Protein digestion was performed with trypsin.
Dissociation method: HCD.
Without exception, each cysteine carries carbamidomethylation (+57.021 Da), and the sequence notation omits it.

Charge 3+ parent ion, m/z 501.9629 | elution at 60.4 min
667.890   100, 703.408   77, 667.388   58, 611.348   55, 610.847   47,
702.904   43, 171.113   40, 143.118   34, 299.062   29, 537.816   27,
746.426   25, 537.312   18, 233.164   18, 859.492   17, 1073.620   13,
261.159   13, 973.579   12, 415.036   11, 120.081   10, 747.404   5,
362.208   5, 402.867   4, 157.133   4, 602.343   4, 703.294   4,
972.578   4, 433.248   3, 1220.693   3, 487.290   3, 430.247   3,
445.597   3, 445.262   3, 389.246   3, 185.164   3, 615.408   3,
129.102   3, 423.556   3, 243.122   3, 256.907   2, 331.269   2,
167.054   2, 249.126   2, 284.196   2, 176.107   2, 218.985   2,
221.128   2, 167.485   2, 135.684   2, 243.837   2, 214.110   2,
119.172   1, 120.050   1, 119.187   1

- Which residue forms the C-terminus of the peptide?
  That is lysine (K).

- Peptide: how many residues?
  The peptide is 13 residues long.

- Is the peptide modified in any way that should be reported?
  Yes, it has deamidation on N8.

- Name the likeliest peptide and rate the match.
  {"VAIFTLIN(deam)EINKK": "90%", "VAIFTLINEIN(deam)KK": "10%"}

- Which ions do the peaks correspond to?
  120.081 [imm F], 129.102 [y(1)-H2O], 143.118 [a(2)], 171.113 [b(2)], 233.164 [int IF-CO], 261.159 [int IF], 284.196 [b(3)], 362.208 [int IFT], 389.246 [y(3)], 430.247 [y(7)²⁺], 445.262 [y(11)³⁺], 445.597 [y(11)³⁺ 13C], 537.312 [y(9)²⁺], 610.847 [y(10)²⁺], 611.348 [y(10)²⁺ 13C], 667.388 [y(11)²⁺], 702.904 [y(12)²⁺], 859.492 [y(7)], 972.578 [y(8)], 1073.620 [y(9)], 1220.693 [y(10)]